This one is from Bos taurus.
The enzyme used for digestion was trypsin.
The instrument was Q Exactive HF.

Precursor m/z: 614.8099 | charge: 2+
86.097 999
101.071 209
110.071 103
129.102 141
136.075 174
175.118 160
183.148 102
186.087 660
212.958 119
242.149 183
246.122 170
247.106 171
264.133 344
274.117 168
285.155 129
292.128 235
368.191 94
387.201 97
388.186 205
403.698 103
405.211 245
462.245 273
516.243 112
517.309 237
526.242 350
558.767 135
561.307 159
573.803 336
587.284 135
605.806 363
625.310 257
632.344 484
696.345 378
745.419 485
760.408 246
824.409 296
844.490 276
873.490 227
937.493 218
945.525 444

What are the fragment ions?
86.097 imm L/I
101.071 a1
136.075 imm Y
175.118 y1
242.149 internal-LQ
264.133 a2
274.117 b2-H2O
292.128 b2
387.201 b3-H2O
388.186 b3-NH3
405.211 b3
462.245 y4-CH4SO
516.243 b4-NH3
526.242 y4
587.284 b5-NH3
605.806 parent-H2O^2+
625.310 y5
632.344 y6-CH4SO
696.345 y6
760.408 y7-CH4SO
824.409 y7
873.490 y8-CH4SO
937.493 y8

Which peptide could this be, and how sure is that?
QYLQAVGM(ox)FR 99%
Likely interfering peptide: ANVTVLDTQIR [z=2] - b2 186.087, b3 285.155, y4 517.309, y6 745.419, y7 844.490